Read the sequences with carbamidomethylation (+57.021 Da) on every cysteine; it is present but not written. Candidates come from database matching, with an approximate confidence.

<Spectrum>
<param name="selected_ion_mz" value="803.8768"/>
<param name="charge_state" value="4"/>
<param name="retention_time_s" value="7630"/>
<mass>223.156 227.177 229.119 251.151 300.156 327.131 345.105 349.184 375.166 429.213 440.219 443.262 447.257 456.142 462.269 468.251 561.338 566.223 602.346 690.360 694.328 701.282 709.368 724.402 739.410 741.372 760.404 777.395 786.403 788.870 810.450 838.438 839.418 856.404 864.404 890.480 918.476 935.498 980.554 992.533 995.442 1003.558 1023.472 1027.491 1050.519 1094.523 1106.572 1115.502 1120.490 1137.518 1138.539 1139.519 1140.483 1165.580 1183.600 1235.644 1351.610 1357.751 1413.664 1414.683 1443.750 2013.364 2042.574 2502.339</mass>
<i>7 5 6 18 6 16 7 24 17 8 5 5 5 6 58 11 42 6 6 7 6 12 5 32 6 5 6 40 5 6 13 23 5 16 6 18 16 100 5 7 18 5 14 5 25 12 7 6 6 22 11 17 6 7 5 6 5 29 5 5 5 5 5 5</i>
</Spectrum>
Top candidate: PSDEHKTDLNPDNLQGGDDLDPNYVLSSR at M+1 (leaning, 75%); alternatively PSDEHKTDLNPDNLQ[+0.9840]GGDDLDPNYVLSSR (doubtful, 10%)
Measured neutral mass: 3211.478 Da (M+1 peak)
Explained peaks, assuming the first: int(DL) at 229.119 | int(NPD) at 327.131 | int(GGDD) at 345.105 | y3 at 349.184 | int(PNY) at 375.166 | y4 at 462.269 | y8^2 at 468.251 | y5 at 561.338 | b5 at 566.223 | b6 at 694.328 | y6 at 724.402 | b14^2 at 788.870 | y7 at 838.438 | y8-NH3 at 918.476 | y8 at 935.498 | b9 at 1023.472 | y9 at 1050.519 | b10-NH3 at 1120.490 | b10 at 1137.518

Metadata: Source organism: Homo sapiens. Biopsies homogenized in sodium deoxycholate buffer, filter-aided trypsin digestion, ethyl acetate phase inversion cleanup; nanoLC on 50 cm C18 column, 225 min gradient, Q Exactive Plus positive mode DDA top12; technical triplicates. The sample: material: colon mucosa biopsy; clinical group: rheumatoid arthritis, gastrointestinal healthy; method: label-free LC-MS/MS, Q Exactive Plus, positive DDA. Digestion of the proteins employed trypsin. How were the ions fragmented? By HCD.